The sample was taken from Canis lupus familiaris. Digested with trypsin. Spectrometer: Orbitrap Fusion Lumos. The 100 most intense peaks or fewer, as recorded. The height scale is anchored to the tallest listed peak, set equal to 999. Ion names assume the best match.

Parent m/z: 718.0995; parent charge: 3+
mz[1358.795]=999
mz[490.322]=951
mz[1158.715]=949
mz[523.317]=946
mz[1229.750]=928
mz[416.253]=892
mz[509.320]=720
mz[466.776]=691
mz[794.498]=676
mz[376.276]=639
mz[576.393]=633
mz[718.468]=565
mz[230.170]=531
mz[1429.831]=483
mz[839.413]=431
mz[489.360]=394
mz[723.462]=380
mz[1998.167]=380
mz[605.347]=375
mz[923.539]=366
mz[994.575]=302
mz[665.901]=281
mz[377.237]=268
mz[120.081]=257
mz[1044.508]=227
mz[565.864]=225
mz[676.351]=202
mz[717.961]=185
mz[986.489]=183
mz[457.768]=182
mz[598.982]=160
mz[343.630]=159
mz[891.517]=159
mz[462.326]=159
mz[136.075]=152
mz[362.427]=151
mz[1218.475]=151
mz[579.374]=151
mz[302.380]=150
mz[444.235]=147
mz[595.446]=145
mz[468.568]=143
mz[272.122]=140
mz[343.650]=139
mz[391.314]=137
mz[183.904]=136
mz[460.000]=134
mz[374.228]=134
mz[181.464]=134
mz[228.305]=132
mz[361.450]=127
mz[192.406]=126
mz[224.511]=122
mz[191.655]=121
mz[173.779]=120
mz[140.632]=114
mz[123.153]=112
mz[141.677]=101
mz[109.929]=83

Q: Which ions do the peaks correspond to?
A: y1 +K[+229.1629] 376.28; y2 +L 489.36; y3 +S 576.39; y4 +F 723.46; y5 +A 794.50; y6 +E 923.54; y7 +A 994.58; b3^2 +[+229.1629]-EK[+229.1629]D 416.25; b4^2 +T 466.78; b5^2 +L 523.32; b6 +L 1158.72; b7 +A 1229.75; b8 +E 1358.80; b9 +A 1429.83; b4-H2O^2 457.77; int. AEA 272.12; imm F 120.08; intact tag 230.17

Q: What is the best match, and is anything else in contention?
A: [+229.1629]-EK[+229.1629]DTLLAEAFSLK[+229.1629]
Estimated probability: 99%

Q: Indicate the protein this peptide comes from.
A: Unconventional myosin-XVIIIa (MYO18A, A0A8C0TJ81), residues 1483 to 1495.

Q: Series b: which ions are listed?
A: b3, b4, b5, b6, b7, b8 and b9.